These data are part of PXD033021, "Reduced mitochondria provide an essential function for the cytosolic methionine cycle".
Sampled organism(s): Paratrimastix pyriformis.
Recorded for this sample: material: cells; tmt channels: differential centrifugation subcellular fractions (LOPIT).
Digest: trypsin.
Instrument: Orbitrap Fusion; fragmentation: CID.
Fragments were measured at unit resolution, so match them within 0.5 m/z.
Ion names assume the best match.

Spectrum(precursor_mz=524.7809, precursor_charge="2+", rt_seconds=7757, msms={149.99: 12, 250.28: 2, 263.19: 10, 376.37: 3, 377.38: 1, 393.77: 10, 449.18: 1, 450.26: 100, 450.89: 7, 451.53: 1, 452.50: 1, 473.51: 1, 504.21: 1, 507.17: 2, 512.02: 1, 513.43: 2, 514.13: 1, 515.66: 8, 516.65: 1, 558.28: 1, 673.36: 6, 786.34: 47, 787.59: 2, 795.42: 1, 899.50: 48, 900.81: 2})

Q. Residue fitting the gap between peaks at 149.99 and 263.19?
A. Observed 113.20, residue mass 113.08, matched to leucine or isoleucine (L/I).

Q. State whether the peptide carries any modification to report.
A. Yes, this peptide has a TMT 6/10/11-plex tag on the N-terminus.

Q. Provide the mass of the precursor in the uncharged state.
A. Take the m/z, subtract 1.00728, multiply what remains by 2, and you get 1047.547 Da.

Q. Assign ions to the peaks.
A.
y1 +M	149.99
y2 +L	263.19
y3 +L	376.37
b4	673.36
b5 +L	786.34
b6 +L	899.50
p-H2O++	515.66

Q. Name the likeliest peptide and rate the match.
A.
- (tmt)-NVDDLLM (high, 98%)

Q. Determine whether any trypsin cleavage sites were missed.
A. Zero missed sites.

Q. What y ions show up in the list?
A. y1, y2 and y3.

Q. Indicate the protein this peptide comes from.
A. 60S acidic ribosomal protein P1 (PAPYR_11748, A0ABQ8U5K9), residues 55 to 61.

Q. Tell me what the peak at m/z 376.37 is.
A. That peak, m/z 376.37, is y3: the last 3 residues (LLM), charge 1+.